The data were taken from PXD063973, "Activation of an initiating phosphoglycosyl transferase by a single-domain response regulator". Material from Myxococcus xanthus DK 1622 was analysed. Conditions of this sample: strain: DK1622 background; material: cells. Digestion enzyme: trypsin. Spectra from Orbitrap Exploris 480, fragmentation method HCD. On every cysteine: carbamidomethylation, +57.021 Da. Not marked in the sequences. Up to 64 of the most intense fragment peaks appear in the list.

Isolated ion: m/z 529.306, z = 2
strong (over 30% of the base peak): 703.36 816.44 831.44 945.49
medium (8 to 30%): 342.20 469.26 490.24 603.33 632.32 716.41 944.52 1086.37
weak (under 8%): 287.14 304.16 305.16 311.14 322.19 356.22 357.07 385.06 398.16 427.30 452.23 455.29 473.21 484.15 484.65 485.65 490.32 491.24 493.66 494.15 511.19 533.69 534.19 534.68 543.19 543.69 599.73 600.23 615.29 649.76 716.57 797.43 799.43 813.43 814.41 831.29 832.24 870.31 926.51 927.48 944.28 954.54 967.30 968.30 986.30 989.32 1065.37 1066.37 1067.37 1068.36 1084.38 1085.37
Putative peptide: LLDLLWER
Conf.: 0.99
Modified residues: none
Molecular formula: C50H80N12O13
Theoretical neutral mass: 1056.5968 Da
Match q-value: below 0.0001
Protein's organism: Myxococcus xanthus
Observed mass: 1056.597 Da
Labelled peaks:
m/z 287.14: y2-NH3
m/z 304.16: y2
m/z 342.20: b3
m/z 455.29: b4
m/z 473.21: y3-NH3
m/z 490.24: y3
m/z 603.33: y4
m/z 716.41: y5
m/z 813.43: y6-H2O
m/z 814.41: y6-NH3
m/z 831.44: y6
m/z 926.51: y7-H2O
m/z 944.52: y7
Another precursor seems to contribute: IEIAYFFR (2+, m/z 529.79): y2 322.19, b3 356.22, y3 469.26, y4 632.32, y5 703.36, y6 816.44